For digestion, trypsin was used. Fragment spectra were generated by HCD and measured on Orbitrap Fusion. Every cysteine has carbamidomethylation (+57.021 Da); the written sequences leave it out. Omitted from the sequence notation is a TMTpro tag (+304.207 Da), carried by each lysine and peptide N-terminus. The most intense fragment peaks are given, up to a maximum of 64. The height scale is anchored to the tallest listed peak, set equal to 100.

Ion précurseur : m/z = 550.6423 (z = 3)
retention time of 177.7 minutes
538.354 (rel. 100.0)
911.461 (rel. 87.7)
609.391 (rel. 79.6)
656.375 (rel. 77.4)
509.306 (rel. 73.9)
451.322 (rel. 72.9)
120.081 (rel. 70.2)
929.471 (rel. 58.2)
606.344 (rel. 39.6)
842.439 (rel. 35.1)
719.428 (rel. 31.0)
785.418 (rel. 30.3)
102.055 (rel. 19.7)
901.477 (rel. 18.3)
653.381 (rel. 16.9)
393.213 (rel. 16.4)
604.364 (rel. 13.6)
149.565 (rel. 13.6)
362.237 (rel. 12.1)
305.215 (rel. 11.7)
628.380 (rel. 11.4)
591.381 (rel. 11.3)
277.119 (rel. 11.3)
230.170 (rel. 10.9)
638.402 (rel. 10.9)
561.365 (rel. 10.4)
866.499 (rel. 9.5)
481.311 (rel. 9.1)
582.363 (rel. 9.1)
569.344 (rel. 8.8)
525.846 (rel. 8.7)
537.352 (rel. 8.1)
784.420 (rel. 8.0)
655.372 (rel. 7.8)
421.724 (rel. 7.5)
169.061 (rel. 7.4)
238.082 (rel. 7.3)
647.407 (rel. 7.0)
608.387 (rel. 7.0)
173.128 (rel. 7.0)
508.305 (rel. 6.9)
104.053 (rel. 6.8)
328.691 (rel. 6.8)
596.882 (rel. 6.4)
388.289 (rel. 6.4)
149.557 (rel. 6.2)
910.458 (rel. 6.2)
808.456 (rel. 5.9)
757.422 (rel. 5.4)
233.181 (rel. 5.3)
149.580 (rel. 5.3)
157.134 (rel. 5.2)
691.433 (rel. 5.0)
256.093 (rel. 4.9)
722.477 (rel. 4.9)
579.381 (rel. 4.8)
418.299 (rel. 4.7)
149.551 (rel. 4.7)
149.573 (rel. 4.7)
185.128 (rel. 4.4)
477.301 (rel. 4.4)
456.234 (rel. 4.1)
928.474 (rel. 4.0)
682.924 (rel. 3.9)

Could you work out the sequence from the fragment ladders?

The precursor appears at m/z 550.6423 with charge 3+; its neutral mass is 1648.905 Da.

From a start of water plus a proton (19.018), the y ions read from the C-terminal end:
y1 451.322: +432.304 = K(+304.21)
y2 538.354: +87.032 = S
y3 653.381: +115.027 = D
y4 784.420: +131.039 = M
Between the last y ion and the whole peptide (MH+): 865.49 = an unresolved gap

Here is the b series, read from the N-terminus and starting from a proton (1.007):
b2 477.301: +476.294 = possibly A + T, after taking off the terminal +304.21 (order not shown)
b3 606.344: +129.043 = E
b4 719.428: +113.084 = L/I
b5 866.499: +147.071 = F

From these steps alone: (476.294 Da)ELFMDSK. I and L are not distinguished.

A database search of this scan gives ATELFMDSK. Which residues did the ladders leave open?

476.294: [TMTpro]-AT, 476.292 by calculation
Whole peptide: calculated 1648.899 Da, measured 1648.905.

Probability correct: 99%
Peak annotations: E immonium = 102.055, M immonium = 104.053, F immonium = 120.081, tag ion = 305.215, y1 = 451.322, b2 = 477.301, y2 = 538.354, b3 = 606.344, y3 = 653.381, a4 = 691.433, b4 = 719.428, y4 = 784.420, b5 = 866.499
Probable co-eluting peptide: GFFEGSIASK (3+), giving b2 = 509.306, y3 = 609.391, b3 = 656.375, y4 = 722.477, b4 = 785.418, b5 = 842.439, b6 = 929.471